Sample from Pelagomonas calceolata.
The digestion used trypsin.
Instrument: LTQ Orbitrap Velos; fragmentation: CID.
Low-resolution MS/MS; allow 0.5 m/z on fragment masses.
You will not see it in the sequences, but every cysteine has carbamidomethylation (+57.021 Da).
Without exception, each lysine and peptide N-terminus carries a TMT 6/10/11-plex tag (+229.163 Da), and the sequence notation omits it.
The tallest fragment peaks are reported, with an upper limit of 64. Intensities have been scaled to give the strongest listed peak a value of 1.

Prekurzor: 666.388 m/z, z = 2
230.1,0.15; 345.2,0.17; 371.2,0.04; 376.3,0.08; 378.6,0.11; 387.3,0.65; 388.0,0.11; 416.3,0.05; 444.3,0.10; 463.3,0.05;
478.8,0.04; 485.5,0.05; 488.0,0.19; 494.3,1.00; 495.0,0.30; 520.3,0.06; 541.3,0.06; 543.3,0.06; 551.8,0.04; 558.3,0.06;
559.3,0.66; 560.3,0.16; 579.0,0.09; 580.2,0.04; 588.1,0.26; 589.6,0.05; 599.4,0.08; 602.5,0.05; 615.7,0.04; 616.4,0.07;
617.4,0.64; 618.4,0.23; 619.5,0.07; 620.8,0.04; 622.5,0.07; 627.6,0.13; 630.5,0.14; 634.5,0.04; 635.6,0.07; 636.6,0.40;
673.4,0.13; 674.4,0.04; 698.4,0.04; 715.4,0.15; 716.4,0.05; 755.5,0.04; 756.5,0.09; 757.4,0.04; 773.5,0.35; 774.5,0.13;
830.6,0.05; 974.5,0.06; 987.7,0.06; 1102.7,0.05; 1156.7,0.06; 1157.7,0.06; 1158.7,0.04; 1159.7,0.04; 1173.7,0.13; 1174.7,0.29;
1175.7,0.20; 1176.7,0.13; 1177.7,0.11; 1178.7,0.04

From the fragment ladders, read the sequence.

The precursor at m/z 666.388 with charge 2+ has a neutral mass of 1330.761 Da.

y series | from C-terminus | start H2O + H+ (19.018):
y1 376.3: +357.3 = K(+229.16)
y2 463.3: +87.0 = S
y3 520.3: +57.0 = G
y4 617.4: +97.1 = P
y5 773.5: +156.1 = R
y7 987.7: +214.2 = perhaps D + V, or L/I + T (order unknown)
Remaining mass between the last y ion and MH+: 344.1 = D with the terminal +229.16

The b-ion series, read from the N-terminus, with a start of 1.007 (one proton):
b1 345.2: +344.2 = D with the terminal +229.16
b2 444.3: +99.1 = V
b3 559.3: +115.0 = D
b4 715.4: +156.1 = R

The matched sequence, DVDRPGSK, has a theoretical mass of 1330.761 Da.

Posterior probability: 0.99
Ion assignments: y1 at 376.3, y2 at 463.3, y3 at 520.3, y4 at 617.4, y5 at 773.5, y5²⁺ at 387.3, y7 at 987.7, y7²⁺ at 494.3, b1 at 345.2, b2 at 444.3, b3 at 559.3, b4 at 715.4, y4-H2O at 599.4, y5-H2O at 755.5, y5-NH3 at 756.5, b3-H2O at 541.3, b4-NH3 at 698.4, a2 at 416.3, b3 iso1 at 560.3, y4 iso1 at 618.4, b4 iso1 at 716.4, y5-NH3 iso1 at 757.4, y5 iso1 at 774.5